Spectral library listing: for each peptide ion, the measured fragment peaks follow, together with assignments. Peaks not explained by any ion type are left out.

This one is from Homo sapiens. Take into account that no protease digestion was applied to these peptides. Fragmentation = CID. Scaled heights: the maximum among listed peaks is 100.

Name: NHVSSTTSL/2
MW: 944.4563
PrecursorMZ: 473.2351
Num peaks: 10
201.123 10 y2-H2O
219.134 72 y2
320.181 13 y3
398.682 100 b8-H2O++
407.689 49 b8++
626.290 19 b6
709.327 30 b7-H2O
727.338 83 b7
796.361 24 b8-H2O
814.371 61 b8
Estimated probability: 98%

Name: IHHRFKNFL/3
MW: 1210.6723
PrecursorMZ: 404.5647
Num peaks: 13
132.101 2 y1
223.154 3 a2
251.150 31 b2
279.170 2 y2
366.869 23 y8+++
388.206 2 b3
412.740 3 y6++
467.262 2 b7++
472.760 6 y7-NH3++
481.272 100 y7++
532.284 2 b8-NH3++
540.797 14 b8++
549.801 52 y8++
Estimated probability: 99%

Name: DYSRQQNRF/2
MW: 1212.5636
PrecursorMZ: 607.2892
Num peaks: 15
251.103 3 a2
419.204 2 y3-NH3
436.231 2 y3
522.232 2 b4
524.746 7 b8++
525.244 7 b8++ 13C
540.771 5 y8-H2O++
541.264 6 y8-NH3++
549.776 100 y8++
564.289 3 y4
675.318 1 y5-NH3
692.346 4 y5
831.426 3 y6-NH3
892.390 2 b7
918.453 5 y7-NH3
Estimated probability: 99%

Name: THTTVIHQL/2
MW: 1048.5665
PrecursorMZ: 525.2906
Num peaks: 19
221.103 7 b2-H2O
239.114 81 b2
242.150 24 y2-H2O
243.134 11 y2-NH3
260.160 15 y2
340.161 12 b3
397.219 24 y3
423.200 7 b4-H2O
450.738 81 b8-H2O++
459.743 61 b8++
493.277 7 y4-NH3
510.302 14 y4
540.277 8 b5
635.353 20 b6-H2O
653.363 13 b6
710.420 46 y6
790.420 25 b7
793.457 33 y7-H2O
811.467 100 y7
Estimated probability: 99%

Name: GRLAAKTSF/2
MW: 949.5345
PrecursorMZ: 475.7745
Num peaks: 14
166.086 10 y1
197.103 4 b2-NH3
214.129 5 b2
253.118 18 y2
336.155 5 y3-H2O
340.713 11 b7-H2O++
349.719 14 b7++
384.230 16 b8-H2O++
393.235 20 b8++
398.251 10 b4
597.384 100 b6
680.418 9 b7-H2O
698.430 11 b7
737.419 6 y7
Estimated probability: 99%